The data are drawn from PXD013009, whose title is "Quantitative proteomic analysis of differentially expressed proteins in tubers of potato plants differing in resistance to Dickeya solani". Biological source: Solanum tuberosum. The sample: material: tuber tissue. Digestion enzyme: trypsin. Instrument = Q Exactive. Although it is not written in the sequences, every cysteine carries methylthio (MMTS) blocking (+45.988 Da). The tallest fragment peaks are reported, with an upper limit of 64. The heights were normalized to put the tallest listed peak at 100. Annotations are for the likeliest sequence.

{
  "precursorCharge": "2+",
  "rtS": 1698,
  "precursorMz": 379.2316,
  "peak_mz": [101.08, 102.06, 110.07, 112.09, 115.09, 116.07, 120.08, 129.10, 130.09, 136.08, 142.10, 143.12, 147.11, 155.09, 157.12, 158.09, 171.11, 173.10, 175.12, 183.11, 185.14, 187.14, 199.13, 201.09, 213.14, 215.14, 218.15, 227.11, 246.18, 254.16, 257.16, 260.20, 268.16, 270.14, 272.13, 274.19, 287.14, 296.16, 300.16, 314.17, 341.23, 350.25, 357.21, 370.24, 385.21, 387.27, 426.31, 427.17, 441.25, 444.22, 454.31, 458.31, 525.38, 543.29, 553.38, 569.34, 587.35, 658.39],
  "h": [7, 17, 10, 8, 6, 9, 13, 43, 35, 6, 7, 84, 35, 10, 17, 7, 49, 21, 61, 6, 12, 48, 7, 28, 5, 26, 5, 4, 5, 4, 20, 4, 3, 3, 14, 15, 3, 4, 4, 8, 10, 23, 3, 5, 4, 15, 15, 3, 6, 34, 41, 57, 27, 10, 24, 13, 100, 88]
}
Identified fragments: 175.12: y1 +R; 274.19: y2 +V; 387.27: y3 +I; 458.31: y4 +A; 587.35: y5 +E; 658.39: y6 +A; 171.11: b2 +VA; 300.16: b3 +E; 257.16: y2-NH3; 569.34: y5-H2O; 143.12: a2; 314.17: internal EAI; 385.21: internal AEAI; 112.09: immonium R-NH3
Likeliest peptide: VAEAIVR
How sure: 0.99
Molecular formula: C33H60N10O10
Calculated mass: 756.4494 Da
Precursor error: -1.0 ppm
Share of listed intensity explained: 46%
Order taken from the database: none